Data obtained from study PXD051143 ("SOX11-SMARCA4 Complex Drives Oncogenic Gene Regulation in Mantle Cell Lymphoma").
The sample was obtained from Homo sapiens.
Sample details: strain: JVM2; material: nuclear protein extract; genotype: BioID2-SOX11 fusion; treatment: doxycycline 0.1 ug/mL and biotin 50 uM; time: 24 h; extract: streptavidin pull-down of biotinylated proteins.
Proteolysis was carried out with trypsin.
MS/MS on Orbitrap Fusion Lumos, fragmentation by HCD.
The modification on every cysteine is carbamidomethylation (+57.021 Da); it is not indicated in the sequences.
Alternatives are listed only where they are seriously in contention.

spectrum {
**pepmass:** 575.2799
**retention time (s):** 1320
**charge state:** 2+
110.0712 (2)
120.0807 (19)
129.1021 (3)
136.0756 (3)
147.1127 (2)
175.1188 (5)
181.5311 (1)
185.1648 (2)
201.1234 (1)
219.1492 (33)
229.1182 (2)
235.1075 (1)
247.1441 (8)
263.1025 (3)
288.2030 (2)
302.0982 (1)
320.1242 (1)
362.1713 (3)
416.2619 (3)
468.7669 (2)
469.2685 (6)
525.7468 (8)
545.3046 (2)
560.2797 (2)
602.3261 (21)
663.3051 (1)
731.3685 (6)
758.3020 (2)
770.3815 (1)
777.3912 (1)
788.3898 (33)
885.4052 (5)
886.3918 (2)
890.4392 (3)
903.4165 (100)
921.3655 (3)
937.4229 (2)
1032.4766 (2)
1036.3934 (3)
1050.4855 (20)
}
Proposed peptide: VFN(deam)GEGEQIR
Match probability: 99%
Mods: deamidation on N3
Theoretical neutral mass: 1148.5462 Da
Mass error: -0.8 ppm
Explained intensity: 87%
From protein: Zinc finger protein Helios (IKZF2, Q9UKS7)
Residues: 460-469
Observed mass: 1148.545 Da
Annotated peaks:
175.12 → y1 +R
288.20 → y2 +I
416.26 → y3 +Q
545.30 → y4 +E
602.33 → y5 +G
731.37 → y6 +E
788.39 → y7 +G
903.42 → y8 +N(deam)
1050.49 → y9 +F
525.75 → y9(2+)
247.14 → b2 +VF
362.17 → b3 +N(deam)
770.38 → y7-18
885.41 → y8-18
886.39 → y8-17
1032.48 → y9-18
219.15 → a2
235.11 → internal FN(deam)-28
263.10 → internal FN(deam)
302.10 → internal N(deam)GE
320.12 → internal FN(deam)G
120.08 → imm. F